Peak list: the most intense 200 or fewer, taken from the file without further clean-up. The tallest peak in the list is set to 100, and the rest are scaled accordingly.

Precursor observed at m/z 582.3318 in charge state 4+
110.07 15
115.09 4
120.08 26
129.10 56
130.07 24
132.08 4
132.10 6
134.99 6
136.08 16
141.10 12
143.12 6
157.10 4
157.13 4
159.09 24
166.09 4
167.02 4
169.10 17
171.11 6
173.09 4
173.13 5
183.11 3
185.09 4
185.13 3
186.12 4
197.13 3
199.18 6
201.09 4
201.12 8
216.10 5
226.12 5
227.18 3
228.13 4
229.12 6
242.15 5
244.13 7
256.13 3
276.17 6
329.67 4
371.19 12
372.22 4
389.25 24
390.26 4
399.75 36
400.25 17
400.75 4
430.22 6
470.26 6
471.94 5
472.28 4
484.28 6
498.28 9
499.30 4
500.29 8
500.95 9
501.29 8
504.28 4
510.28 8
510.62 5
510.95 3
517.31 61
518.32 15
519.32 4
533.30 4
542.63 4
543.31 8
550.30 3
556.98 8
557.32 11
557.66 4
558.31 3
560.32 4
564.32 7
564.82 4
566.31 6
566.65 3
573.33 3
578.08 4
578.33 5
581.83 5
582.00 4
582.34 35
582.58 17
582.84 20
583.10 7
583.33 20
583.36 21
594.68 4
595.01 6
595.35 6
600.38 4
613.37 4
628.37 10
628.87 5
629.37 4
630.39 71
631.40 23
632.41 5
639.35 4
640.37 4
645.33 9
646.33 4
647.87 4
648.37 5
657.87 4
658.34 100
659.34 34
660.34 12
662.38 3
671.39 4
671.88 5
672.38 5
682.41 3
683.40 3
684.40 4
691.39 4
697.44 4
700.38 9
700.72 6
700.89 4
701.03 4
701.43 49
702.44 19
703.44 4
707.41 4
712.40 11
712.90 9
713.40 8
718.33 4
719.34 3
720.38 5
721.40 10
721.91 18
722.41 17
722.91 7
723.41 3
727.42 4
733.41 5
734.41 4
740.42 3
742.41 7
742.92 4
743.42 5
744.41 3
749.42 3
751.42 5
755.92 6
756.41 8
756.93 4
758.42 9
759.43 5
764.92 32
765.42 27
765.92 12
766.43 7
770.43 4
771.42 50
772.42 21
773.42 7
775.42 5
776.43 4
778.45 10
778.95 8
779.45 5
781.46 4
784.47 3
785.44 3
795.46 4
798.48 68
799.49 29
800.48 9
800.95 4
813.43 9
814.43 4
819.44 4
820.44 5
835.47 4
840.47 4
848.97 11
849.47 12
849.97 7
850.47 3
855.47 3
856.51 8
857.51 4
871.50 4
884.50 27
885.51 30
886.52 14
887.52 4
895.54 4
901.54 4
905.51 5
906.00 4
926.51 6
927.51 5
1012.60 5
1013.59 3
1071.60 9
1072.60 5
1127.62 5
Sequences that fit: {"GRICLDILKDKWSPALQIRT": "firm"}
Monoisotopic mass: 2325.2991 Da
Mass error: -0.4 ppm
Share of listed intensity explained: 63%
Cleavages seen: 14 of 19
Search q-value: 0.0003
From protein: Ubiquitin-conjugating enzyme E2 N (UBE2N, P61088)
Position in protein: 84-103
Observed mass: 2325.298 Da
Order not fixed by the main ion series: G1-L5, R19-T20
Peak assignments:
141.10 int PA-CO
157.10 int SP-CO
157.13 int AL-CO
159.09 imm. W
169.10 int PA
185.09 int SP
185.13 int AL
186.12 y3-H2O^2+
199.18 int IL-CO
201.12 int LD-CO
227.18 int IL
229.12 int LD
242.15 int LQ
244.13 int KD
256.13 int SPA
276.17 y2
329.67 b6^2+
372.22 y3-NH3
389.25 y3
390.26 y3 iso1
399.75 y7^2+
400.25 y7^2+ iso1
400.75 y7^2+ iso2
499.30 y4-H2O
500.29 y4-NH3
510.28 b13^3+
510.62 b13^3+ iso1
510.95 b13^3+ iso2
517.31 y4
518.32 y4 iso1
519.32 y4 iso2
542.63 b14^3+
543.31 b5
558.31 int KDKW
564.32 b10^2+
564.82 b10^2+ iso1
566.31 b15^3+
566.65 b15^3+ iso1
578.08 precursor-NH3^4+
578.33 precursor-NH3^4+ iso1
613.37 y5-NH3
628.37 b11^2+
628.87 b11^2+ iso1
629.37 b11^2+ iso2
630.39 y5
631.40 y5 iso1
632.41 y5 iso2
657.87 y11^2+
658.34 b6
659.34 b6 iso1
660.34 b6 iso2
684.40 y6-NH3
701.43 y6
702.44 y6 iso1
703.44 y6 iso2
712.40 b12-H2O^2+
712.90 b12-H2O^2+ iso1
713.40 b12-H2O^2+ iso2
721.40 b12^2+
721.91 y12^2+
722.41 y12^2+ iso1
722.91 y12^2+ iso2
723.41 y12^2+ iso3
755.92 b13-H2O^2+
764.92 b13^2+
765.42 b13^2+ iso1
765.92 b13^2+ iso2
766.43 b13^2+ iso3
771.42 b7
772.42 b7 iso1
773.42 b7 iso2
778.45 y13^2+
778.95 y13^2+ iso1
779.45 y13^2+ iso2
781.46 y7-NH3
798.48 y7
799.49 y7 iso1
848.97 b15^2+
849.47 b15^2+ iso1
849.97 b15^2+ iso2
850.47 b15^2+ iso3
856.51 a8
857.51 a8 iso1
884.50 b8
885.51 y8
886.52 y8 iso1
887.52 y8 iso2
905.51 b16^2+
906.00 b16^2+ iso1
1012.60 b9
1071.60 y9
1072.60 y9 iso1
1127.62 b10

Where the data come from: The study covers Escherichia coli and Homo sapiens. Experimental condition: strain: A549; material: cells. These are peptides measured without any protease digest. Acquisition: HCD on Orbitrap Exploris 480.